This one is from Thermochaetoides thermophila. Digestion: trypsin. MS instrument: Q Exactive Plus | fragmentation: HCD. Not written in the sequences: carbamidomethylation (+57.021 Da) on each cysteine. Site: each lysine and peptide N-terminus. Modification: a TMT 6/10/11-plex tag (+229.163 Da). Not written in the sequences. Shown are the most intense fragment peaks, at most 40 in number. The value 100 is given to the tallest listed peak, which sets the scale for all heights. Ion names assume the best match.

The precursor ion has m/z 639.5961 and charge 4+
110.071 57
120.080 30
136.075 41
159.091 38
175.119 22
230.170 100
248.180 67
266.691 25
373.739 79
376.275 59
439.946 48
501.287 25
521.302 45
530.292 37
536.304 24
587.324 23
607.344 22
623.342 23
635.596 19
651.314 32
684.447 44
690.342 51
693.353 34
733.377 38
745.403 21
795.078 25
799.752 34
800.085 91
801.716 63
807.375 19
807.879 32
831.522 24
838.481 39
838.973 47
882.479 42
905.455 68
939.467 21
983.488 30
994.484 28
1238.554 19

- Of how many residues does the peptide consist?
  15 residues.

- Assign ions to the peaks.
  [(376.275, "y1 +K"), (266.691, "y2^2 +R"), (373.739, "y4^2 +VD"), (439.946, "y7^3 +VKD"), (521.302, "y9^3 +ED"), (882.479, "y11^2 +SD"), (530.292, "b2 +WN"), (693.353, "b3 +Y"), (994.484, "b6 +VSD"), (1238.554, "b8 +ED"), (905.455, "b11^2 +VKD"), (136.075, "imm Y"), (159.091, "imm W"), (230.170, "intact tag")]

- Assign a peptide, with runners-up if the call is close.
    WNYVSDEDVKDVDRK (99%)

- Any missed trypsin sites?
  2; cleavage was missed after K10 and R14.

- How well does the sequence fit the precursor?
  Calculated m/z 639.5982 implies an error of -3.2 ppm.